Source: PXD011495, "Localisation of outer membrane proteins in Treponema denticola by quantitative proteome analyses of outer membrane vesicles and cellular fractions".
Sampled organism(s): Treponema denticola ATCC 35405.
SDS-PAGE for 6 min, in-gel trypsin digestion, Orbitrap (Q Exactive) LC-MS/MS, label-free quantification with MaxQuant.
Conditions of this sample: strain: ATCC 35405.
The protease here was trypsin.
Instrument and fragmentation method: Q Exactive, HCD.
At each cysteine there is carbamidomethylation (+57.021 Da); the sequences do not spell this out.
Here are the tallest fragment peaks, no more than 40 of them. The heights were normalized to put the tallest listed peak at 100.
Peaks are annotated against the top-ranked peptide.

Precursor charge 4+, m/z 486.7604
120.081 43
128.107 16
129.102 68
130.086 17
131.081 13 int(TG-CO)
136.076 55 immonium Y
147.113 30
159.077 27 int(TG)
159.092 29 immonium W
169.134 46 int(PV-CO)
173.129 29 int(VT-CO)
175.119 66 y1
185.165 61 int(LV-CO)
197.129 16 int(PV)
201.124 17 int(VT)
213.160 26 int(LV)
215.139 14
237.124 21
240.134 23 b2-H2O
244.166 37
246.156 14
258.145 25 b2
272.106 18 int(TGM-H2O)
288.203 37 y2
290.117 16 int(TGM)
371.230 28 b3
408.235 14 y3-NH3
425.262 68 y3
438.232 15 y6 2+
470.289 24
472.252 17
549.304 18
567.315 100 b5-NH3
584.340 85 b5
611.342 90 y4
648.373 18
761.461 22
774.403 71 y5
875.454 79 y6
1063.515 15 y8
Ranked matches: {"KELVNPVTGMTYWHIR": "99%"}
PTMs: none
Cleavages seen: 10 of 15
Taxon: Treponema denticola
Neutral mass: 1943.012 Da